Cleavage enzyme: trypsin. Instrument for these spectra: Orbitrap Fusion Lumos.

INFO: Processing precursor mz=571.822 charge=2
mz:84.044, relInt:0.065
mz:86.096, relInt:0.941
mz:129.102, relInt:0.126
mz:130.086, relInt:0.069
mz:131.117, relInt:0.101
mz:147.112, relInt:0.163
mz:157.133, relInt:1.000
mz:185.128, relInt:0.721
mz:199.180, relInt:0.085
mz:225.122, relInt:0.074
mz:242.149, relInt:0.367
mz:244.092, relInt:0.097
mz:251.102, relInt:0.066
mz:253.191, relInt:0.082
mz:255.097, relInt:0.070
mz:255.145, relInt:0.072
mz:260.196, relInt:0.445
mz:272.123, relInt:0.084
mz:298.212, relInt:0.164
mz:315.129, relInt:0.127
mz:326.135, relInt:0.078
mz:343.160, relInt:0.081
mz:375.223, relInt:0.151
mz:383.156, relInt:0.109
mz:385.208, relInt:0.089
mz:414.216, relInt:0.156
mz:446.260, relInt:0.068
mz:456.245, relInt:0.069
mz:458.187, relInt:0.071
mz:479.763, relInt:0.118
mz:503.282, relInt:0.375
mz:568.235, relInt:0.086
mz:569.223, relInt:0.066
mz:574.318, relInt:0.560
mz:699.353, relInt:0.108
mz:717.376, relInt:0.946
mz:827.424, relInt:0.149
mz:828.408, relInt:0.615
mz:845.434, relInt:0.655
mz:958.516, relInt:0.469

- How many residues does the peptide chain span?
  The peptide is 11 residues long.

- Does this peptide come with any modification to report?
  Yes. Mods: methylation on E5.

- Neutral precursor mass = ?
  Applying (m/z − 1.00728) × 2 yields 1141.629 Da.

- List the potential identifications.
  ALIQE(me)AGADLK [strong]

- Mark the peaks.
  a2 157.133
y7 717.376
immonium L/I 86.096
b2 185.128
y8 845.434
y8-NH3 828.408
y6 574.318
y9 958.516
y2 260.196
y5 503.282
IQ internal 242.149
b3 298.212
y1 147.112
y8-H2O²⁺ 414.216
y3 375.223
y8-H2O 827.424
AGAD internal 315.129
y1-H2O 129.102
y9²⁺ 479.763
GAD internal 244.092
IQE(me) internal 385.208
QE(me) internal 272.123
QE(me)A internal 343.160
y1-NH3 130.086
IQE(me)A internal 456.245
y4 446.260
immonium Q-NH3 84.044

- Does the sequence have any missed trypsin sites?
  None present.

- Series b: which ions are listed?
  b2 and b3.

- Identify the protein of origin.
  Ribonucleoside-triphosphate reductase (nrdD, A0A2L1CA64), residues 112 to 122 (not unique: other genes encoding it, 8).